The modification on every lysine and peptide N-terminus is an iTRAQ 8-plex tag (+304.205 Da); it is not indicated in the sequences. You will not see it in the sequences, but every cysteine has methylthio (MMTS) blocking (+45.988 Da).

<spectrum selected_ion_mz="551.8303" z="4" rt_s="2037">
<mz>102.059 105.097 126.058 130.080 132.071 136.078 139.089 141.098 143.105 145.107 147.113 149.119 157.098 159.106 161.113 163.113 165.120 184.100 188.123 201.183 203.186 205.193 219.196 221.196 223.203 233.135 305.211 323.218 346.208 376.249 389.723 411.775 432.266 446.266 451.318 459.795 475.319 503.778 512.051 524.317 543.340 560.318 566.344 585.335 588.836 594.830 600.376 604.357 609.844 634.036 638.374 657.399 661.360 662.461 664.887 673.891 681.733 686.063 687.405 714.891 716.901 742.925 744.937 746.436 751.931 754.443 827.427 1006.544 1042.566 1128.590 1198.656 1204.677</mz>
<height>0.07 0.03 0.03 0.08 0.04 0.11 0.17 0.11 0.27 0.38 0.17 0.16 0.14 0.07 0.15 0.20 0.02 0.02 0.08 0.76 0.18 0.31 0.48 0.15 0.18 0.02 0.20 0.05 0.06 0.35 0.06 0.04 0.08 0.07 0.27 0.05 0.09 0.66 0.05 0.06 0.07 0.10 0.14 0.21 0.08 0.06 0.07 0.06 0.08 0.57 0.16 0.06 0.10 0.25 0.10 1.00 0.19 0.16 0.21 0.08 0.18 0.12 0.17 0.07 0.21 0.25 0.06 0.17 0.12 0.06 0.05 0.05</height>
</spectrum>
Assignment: RTESIDLSKDK - almost certain, 99%
PTMs: only the fixed ones
Mass error: -0.9 ppm
Cleavages seen: 7 of 10
Observed mass: 2203.292 Da
Order not fixed by the main ion series: R1-E3, S8-K9
Ions assigned: 305.211 cleaved tag; 346.208 b3^2; 389.723 b4^2; 446.266 b5^2; 451.318 y1; 503.778 b6^2; 543.340 y4^2; 560.318 b7^2; 566.344 y2; 585.335 b10^3; 594.830 b8-H2O^2; 657.399 y6^2; 1006.544 b6

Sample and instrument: Organisms in this study: Lupinus albus and Lupinus mutabilis. Experimental condition: material: embryonic axes; time: 96 h in vitro culture; medium: Heller medium. The digesting enzyme was trypsin. Note that the instrument was Q Exactive.